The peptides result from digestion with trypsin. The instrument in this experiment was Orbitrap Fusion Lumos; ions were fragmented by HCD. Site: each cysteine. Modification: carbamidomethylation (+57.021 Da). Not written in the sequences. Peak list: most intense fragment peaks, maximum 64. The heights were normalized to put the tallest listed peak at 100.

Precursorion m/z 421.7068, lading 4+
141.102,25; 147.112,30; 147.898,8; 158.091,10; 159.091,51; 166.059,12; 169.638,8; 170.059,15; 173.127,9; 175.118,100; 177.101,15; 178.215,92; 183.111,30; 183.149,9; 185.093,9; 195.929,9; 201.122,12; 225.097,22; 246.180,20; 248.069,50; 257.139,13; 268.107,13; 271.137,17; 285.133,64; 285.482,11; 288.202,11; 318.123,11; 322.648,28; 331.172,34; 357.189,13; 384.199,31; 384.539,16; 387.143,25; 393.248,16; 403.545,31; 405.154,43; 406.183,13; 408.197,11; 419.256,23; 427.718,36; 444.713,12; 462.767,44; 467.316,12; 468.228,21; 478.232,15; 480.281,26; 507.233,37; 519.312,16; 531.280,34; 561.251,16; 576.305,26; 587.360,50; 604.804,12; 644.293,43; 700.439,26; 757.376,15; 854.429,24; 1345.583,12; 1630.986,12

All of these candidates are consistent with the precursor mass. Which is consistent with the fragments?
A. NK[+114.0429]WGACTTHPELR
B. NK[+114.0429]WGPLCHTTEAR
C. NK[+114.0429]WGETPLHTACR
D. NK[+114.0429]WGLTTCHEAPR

The answer is C, NK[+114.0429]WGETPLHTACR.

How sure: near certain
Annotation: 175.118 (y1); 159.091 (Imm-W); 644.293 (y5); 507.233 (y4); 427.718 (y7++); 322.648 (y5++); 854.429 (y7); 757.376 (y6); 406.183 (y3); 357.189 (b2); 318.123 (y2-NH3); 285.482 (y7+++); 158.091 (y1-NH3)